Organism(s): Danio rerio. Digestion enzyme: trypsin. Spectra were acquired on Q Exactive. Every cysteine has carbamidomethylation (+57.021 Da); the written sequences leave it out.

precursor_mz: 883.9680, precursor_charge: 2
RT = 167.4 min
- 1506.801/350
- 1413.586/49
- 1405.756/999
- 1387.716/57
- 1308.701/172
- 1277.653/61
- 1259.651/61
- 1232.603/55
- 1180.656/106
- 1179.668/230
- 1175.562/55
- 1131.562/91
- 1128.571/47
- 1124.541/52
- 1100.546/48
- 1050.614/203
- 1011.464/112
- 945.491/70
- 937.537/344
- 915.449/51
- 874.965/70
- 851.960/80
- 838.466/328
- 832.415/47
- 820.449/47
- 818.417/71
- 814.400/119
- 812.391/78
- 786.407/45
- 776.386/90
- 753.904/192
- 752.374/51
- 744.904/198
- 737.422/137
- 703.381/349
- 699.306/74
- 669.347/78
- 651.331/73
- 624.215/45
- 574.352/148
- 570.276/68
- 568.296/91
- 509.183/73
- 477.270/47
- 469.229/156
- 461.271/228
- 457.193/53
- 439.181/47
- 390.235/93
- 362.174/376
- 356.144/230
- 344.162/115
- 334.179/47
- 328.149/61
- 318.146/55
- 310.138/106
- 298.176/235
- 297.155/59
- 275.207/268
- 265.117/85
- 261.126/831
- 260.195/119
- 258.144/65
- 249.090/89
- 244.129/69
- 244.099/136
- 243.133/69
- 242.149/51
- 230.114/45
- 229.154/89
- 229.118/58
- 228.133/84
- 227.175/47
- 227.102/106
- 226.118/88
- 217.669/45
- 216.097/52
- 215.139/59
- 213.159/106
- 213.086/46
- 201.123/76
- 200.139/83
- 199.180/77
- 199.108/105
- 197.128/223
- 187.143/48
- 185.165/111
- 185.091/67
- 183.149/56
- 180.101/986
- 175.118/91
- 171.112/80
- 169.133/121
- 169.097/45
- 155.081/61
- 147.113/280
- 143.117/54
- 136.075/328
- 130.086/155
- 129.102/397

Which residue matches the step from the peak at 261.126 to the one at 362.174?
A residue mass of 101.048, that of threonine (T), matches the observed gap of 101.048.

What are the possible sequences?
* LM[Oxidation]TPEEIVTYIADKK (99%)

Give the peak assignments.
129.10 is y1-H2O; 130.09 is y1-NH3; 136.08 is imm. Y; 147.11 is y1; 171.11 is internal TP-CO; 185.17 is internal IV-CO; 197.13 is b2-CH4SO; 199.11 is internal TP; 201.12 is internal VT; 213.16 is internal IV; 215.14 is internal EI-CO; 227.10 is internal PE; 243.13 is internal EI; 244.13 is internal DK; 249.09 is internal M[Oxidation]T; 261.13 is b2; 265.12 is internal TY; 275.21 is y2; 298.18 is b3-CH4SO; 310.14 is internal TPE-H2O; 328.15 is internal TPE; 334.18 is a3; 344.16 is b3-H2O; 356.14 is internal PEE; 362.17 is b3; 390.24 is y3; 457.19 is internal TPEE; 461.27 is y4; 469.23 is internal PEEI; 477.27 is internal IVTY; 568.30 is internal PEEIV; 574.35 is y5; 669.35 is internal PEEIVT; 699.31 is b6-H2O; 703.38 is y12²⁺; 737.42 is y6; 744.90 is y13-H2O²⁺; 753.90 is y13²⁺; 812.39 is b7-H2O; 818.42 is y14-H2O²⁺; 820.45 is y7-H2O; 838.47 is y7; 851.96 is p-CH4SO²⁺; 874.97 is p-H2O²⁺; 937.54 is y8; 1050.61 is y9; 1175.56 is b10-H2O; 1179.67 is y10; 1308.70 is y11; 1405.76 is y12; 1506.80 is y13

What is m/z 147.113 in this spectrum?
m/z 147.113 corresponds to y1, i.e. the last residue (K), charge 1+.